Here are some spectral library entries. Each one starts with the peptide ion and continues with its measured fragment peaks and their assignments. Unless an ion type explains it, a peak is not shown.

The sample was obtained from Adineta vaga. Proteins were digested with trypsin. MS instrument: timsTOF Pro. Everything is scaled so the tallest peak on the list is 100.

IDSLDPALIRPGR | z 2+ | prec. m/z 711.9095
298.140 3 b3-H2O
316.152 4 b3
329.193 6 y3
391.758 1 y7++
431.178 2 int(DSLD)
431.767 3 y8-NH3++
440.281 100 y8++
454.315 2 int(ALIR)
468.270 2 y4-NH3
485.294 3 y4
497.794 3 y9++
544.262 5 b5
551.369 2 int(PALIR)
554.343 1 y10++
581.356 5 y5-NH3
597.852 38 y11++
655.362 1 y12++
694.343 2 b7-H2O
694.441 4 y6-NH3
702.898 4 precursor-H2O++
703.402 4 precursor-NH3++
765.478 4 y7-NH3
782.499 3 y7
862.522 12 y8-NH3
879.553 13 y8
977.552 5 y9-NH3
994.575 3 y9
1094.618 4 b10
How sure: 99%

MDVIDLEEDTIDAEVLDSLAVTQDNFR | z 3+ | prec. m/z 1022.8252
316.114 6 int(DAE)
346.144 6 b3
387.191 6 int(DSLA)
459.229 21 b4
551.258 27 y4
574.254 35 b5
679.316 50 y5
687.342 34 b6
780.366 100 y6
798.371 6 b7-H2O
816.377 23 b7
862.397 5 y7-NH3
879.431 71 y7
945.424 13 b8
950.468 85 y8
1060.439 6 b9
1063.553 22 y9
1150.580 11 y10
1161.502 9 b10
1265.625 22 y11
1378.705 7 y12
How sure: 99%

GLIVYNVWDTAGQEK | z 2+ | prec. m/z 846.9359
284.196 29 b3
355.271 6 a4
377.182 9 int(VYN)
383.268 22 b4
461.236 8 y4
532.276 10 y5
546.325 7 b5
633.316 19 y6
643.346 19 b6-NH3
655.805 14 y11++
660.372 6 b6
742.411 10 b7-NH3
748.350 28 y7
759.442 25 b7
761.888 6 y13++
934.430 100 y8
1015.486 7 y9-H2O
1033.496 30 y9
1147.539 47 y10
1310.604 34 y11
1409.663 8 y12
How sure: 99%

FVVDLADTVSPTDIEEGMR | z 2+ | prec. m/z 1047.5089
219.150 5 a2
247.142 8 b2
363.180 9 y3
461.239 32 b4
492.226 17 y4
574.325 38 b5
617.366 9 a6
621.265 18 y5
645.361 41 b6
734.349 13 y6
760.386 31 b7
833.441 5 a8
843.424 26 b8-H2O
849.375 8 y7
861.436 41 b8
924.439 11 y17++
942.494 39 b9-H2O
960.505 32 b9
1029.520 10 b10-H2O
1038.504 14 precursor-H2O++
1134.509 100 y10
1233.575 25 y11
1334.619 15 y12
1449.652 16 y13
1520.685 13 y14
How sure: 99%